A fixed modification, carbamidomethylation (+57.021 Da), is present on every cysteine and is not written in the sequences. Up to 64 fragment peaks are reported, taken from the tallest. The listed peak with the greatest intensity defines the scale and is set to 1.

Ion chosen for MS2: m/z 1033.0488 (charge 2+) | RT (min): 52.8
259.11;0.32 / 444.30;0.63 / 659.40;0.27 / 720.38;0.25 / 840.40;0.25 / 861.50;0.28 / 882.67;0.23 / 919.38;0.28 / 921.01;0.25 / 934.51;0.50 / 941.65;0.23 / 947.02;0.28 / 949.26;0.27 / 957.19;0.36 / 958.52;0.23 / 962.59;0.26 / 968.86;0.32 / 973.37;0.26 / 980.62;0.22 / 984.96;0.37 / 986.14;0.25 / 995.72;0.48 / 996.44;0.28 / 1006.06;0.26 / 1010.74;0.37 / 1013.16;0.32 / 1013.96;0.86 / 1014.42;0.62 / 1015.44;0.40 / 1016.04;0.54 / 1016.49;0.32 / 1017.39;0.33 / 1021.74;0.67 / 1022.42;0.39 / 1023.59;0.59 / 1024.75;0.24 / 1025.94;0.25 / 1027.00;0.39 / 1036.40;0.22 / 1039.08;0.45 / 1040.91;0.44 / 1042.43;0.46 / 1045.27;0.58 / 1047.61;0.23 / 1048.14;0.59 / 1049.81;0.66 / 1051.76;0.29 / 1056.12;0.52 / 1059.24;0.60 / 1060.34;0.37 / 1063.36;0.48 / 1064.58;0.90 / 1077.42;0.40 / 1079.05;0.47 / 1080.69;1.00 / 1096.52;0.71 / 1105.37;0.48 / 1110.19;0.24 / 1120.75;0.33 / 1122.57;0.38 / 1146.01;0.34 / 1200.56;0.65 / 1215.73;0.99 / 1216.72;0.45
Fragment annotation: y4+ at 444.30; y10+ at 1215.73; a8+ at 919.38; y6+ or b6-NH3+ at 720.38; y10+ isotope at 1216.72
Best match: YLSQMNIPVWIYLPAEK
Conf.: 0.90
Precursor mass error: +3.7 ppm
Intensity explained: 10%
Backbone bonds with an ion: 2 of 16
Protein's organism: Nitrosopumilus maritimus
Observed mass: 2064.083 Da
Order not shown by the fragments: Y1-I7, P8-L13, P14-K17

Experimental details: The material is from Nitrosopumilus maritimus SCM1. Experimental condition: strain: SCM1; material: whole cells; medium: trace metal clean medium with 1 mM ammonia. Protein cleavage by trypsin. Instrument for these spectra: Orbitrap Fusion. Fragment masses are of low resolution, good to about 0.5 m/z.